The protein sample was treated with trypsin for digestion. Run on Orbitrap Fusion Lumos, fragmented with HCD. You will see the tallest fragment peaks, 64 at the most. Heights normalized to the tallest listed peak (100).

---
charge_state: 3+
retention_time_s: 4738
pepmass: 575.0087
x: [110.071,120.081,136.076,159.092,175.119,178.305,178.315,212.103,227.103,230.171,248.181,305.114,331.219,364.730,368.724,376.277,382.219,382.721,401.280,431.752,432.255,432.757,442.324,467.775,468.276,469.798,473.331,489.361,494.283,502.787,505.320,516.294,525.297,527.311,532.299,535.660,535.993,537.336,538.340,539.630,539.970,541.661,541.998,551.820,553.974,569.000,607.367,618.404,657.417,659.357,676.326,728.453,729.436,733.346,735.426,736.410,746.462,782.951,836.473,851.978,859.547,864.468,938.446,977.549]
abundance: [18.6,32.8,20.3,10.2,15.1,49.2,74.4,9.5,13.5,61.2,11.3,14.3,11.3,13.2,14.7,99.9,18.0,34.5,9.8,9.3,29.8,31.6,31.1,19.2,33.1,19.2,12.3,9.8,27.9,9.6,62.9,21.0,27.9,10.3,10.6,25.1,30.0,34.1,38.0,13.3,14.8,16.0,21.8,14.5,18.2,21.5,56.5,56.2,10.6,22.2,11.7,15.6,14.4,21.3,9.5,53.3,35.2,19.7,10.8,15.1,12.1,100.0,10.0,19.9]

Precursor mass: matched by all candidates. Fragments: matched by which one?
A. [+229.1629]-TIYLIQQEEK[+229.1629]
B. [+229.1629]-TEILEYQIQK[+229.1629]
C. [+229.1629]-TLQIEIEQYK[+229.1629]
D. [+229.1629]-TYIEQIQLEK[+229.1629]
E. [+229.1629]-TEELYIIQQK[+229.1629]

D, sequence [+229.1629]-TYIEQIQLEK[+229.1629]. Matched b and y ions by option: 4 for A, 2 for B, 2 for C, 11 for D and 2 for E.

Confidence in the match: 99%
Annotated peaks:
y1	376.28
y2	505.32
y3	618.40
y4	746.46
y5	859.55
b1	331.22
b2	494.28
b3	607.37
b4	736.41
b5	864.47
b6	977.55
y4-H2O	728.45
y4-NH3	729.44
y4-H2O²⁺	364.73
a5	836.47
precursor-H2O³⁺	569.00
Imm-Y	136.08
cleaved tag	230.17